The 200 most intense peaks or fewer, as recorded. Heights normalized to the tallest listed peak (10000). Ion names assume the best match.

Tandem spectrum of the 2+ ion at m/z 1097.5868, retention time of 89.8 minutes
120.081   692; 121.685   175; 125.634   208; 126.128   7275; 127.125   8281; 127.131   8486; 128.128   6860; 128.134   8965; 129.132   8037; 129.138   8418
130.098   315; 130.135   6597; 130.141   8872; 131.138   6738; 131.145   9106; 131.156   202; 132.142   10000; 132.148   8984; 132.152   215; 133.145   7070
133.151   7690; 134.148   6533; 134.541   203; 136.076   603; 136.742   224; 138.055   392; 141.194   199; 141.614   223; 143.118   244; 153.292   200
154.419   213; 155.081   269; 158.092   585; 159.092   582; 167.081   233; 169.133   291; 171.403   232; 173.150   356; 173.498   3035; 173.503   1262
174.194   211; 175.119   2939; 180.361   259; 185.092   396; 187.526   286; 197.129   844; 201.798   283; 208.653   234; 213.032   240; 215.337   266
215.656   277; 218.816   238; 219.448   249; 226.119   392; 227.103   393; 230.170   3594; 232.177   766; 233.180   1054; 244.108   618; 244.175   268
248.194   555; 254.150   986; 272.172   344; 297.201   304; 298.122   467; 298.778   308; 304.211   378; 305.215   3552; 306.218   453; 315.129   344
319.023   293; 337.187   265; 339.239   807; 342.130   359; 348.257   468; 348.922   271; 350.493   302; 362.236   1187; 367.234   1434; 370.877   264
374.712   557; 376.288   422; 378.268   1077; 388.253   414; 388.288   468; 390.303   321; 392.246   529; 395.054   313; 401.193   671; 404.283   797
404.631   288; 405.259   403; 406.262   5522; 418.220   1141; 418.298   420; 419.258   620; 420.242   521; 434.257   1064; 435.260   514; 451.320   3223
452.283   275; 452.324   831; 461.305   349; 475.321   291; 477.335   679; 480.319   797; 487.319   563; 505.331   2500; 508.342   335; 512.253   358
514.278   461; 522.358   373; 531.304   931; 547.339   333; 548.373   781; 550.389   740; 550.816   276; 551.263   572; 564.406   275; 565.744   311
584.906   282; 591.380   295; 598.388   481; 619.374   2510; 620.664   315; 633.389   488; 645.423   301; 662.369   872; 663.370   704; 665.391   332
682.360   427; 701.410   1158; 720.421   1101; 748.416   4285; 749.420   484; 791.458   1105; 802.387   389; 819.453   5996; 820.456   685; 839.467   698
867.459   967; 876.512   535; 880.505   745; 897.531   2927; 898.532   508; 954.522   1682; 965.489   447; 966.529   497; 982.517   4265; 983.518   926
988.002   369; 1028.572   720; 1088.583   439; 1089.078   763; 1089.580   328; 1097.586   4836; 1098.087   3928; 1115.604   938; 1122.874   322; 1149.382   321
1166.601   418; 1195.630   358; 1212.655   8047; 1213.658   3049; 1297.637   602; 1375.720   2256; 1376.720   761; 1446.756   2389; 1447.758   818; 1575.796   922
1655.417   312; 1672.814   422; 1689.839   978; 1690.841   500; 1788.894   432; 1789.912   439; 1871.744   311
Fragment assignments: 175.119 = y(1) +R, 418.220 = y(3) +GW, 531.304 = y(4) +I, 701.410 = y(6) +GI, 897.531 = y(8) +PV, 1028.572 = y(9) +M, 1115.604 = y(10) +S, 1212.655 = y(11) +P, 1375.720 = y(12) +Y, 1446.756 = y(13) +A, 1575.796 = y(14) +E, 1689.839 = y(15) +N, 406.262 = b(1) +(+304.21)-T, 505.331 = b(2) +V, 619.374 = b(3) +N, 748.416 = b(4) +E, 819.453 = b(5) +A, 982.517 = b(6) +Y, 1166.601 = b(8) +PS, 1297.637 = b(9) +M, 158.092 = y(1)-NH3, 401.193 = y(3)-NH3, 514.278 = y(4)-NH3, 880.505 = y(8)-NH3, 1195.630 = y(11)-NH3, 1672.814 = y(15)-NH3, 487.319 = b(2)-H2O, 965.489 = b(6)-NH3, 378.268 = a(1), 477.335 = a(2), 591.380 = a(3), 720.421 = a(4), 791.458 = a(5), 954.522 = a(6), 1088.583 = prec-H2O^2+, 1089.078 = prec-NH3^2+, 1097.586 = prec^2+, 167.081 = internal PS-H2O, 169.133 = internal PV-CO, 185.092 = internal PS, 197.129 = internal PV, 244.108 = internal GW, 254.150 = internal PVG, 315.129 = internal NEA, 367.234 = internal PVGI, 480.319 = internal PVGII, 512.253 = internal PSMPV, 136.076 = Y immonium, 159.092 = W immonium, 305.215 = cleaved tag, 126.128 = reporter ion, 127.125 = reporter ion, 127.131 = reporter ion, 128.128 = reporter ion, 128.134 = reporter ion, 129.132 = reporter ion, 129.138 = reporter ion, 130.135 = reporter ion, 130.141 = reporter ion, 131.138 = reporter ion, 131.145 = reporter ion, 132.142 = reporter ion, 132.148 = reporter ion, 132.152 = reporter ion, 133.145 = reporter ion, 133.151 = reporter ion, 134.148 = reporter ion, 306.218 = cleaved tag M+1, 749.420 = b(4) M+1, 820.456 = b(5) M+1, 898.532 = y(8) M+1, 983.518 = b(6) M+1, 1089.580 = prec-NH3^2+ M+1, 1098.087 = prec^2+ M+1, 1213.658 = y(11) M+1, 1376.720 = y(12) M+1, 1447.758 = y(13) M+1, 1690.841 = y(15) M+1
Peptide matches: {"(+304.21)-TVNEAYPSMPVGIIGWR": 0.99}
Modifications: a TMTpro tag on the N-terminus
Formula: C94[13C]7H157N23[15N]2O27S
Precursor mass error: +0.6 ppm
Bond coverage: 13 of 16
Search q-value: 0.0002
Protein match: Translation initiation factor IF-2, mitochondrial (Mtif2, A0ABZ3NN93)
Residues: 409-425
Observed mass: 2193.159 Da
Residues the ladder does not order: P10-V11, G12-I13, G15-W16

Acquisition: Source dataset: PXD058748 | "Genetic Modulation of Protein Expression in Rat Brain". Species sampled: Rattus norvegicus. Sample details: material: whole brain. Digestion protease: trypsin. The spectra come from Orbitrap Fusion, and fragmentation was by HCD.